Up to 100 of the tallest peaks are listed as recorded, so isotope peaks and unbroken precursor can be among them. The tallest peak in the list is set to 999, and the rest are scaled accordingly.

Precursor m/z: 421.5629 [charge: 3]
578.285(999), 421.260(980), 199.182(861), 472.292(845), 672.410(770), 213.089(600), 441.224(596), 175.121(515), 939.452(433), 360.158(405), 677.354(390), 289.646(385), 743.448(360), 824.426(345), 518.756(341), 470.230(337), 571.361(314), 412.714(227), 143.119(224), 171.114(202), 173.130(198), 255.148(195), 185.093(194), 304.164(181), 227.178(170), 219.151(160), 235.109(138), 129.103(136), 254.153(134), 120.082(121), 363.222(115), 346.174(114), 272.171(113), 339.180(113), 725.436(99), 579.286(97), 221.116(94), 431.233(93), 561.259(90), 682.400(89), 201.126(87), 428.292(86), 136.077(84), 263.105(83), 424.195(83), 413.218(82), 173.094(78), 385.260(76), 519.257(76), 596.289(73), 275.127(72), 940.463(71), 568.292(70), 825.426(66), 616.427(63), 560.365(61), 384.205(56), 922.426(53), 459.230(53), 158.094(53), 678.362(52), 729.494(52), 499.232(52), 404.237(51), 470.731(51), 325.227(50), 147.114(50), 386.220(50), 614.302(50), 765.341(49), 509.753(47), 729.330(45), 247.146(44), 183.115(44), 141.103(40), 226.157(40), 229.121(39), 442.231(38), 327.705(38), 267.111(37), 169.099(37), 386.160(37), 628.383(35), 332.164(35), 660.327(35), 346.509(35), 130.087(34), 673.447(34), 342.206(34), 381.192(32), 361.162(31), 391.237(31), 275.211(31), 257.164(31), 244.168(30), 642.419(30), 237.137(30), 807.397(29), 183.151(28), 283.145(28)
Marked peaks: 578.285 -> y4, 199.182 -> a2, 213.089 -> internal PD, 441.224 -> y3, 175.121 -> y1, 939.452 -> y7, 360.158 -> internal PDF, 677.354 -> y5, 289.646 -> y4^2+, 824.426 -> y6, 518.756 -> y8^2+, 470.230 -> y7^2+, 412.714 -> y6^2+, 185.093 -> internal PD-CO, 304.164 -> y2, 227.178 -> b2, 219.151 -> internal FV-CO, 235.109 -> internal DF-CO, 120.082 -> imm F, 346.174 -> y8^3+, 339.180 -> y5^2+, 579.286 -> y4 isotope, 221.116 -> y3^2+, 561.259 -> y4-NH3, 263.105 -> internal DF, 424.195 -> y3-NH3, 413.218 -> y6^2+ isotope, 519.257 -> y8^2+ isotope, 596.289 -> internal PDFVH, 275.127 -> internal HH, 940.463 -> y7 isotope, 825.426 -> y6 isotope, 384.205 -> internal FVH, 922.426 -> y7-NH3, 459.230 -> internal PDFV, 158.094 -> y1-NH3, 678.362 -> y5 isotope, 499.232 -> internal DFVH, 470.731 -> y7^2+ isotope, 509.753 -> y8-H2O^2+, 247.146 -> internal FV, 442.231 -> y3 isotope, 267.111 -> internal HE, 660.327 -> y5-NH3, 346.509 -> y8^3+ isotope, 361.162 -> internal PDF isotope, 237.137 -> internal VH, 807.397 -> y6-NH3
Match: LLPDFVHHER - secure, 99%
PTMs: none
Monoisotopic mass: 1261.6568 Da
Precursor mass error: +8.0 ppm
Bond coverage: 8 of 9
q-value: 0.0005
Precursor neutral mass: 1261.667 Da
Order taken from the database: none

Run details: The protein sample was treated with trypsin for digestion. Tandem mass spectra were obtained on Orbitrap Fusion Lumos by means of HCD fragmentation.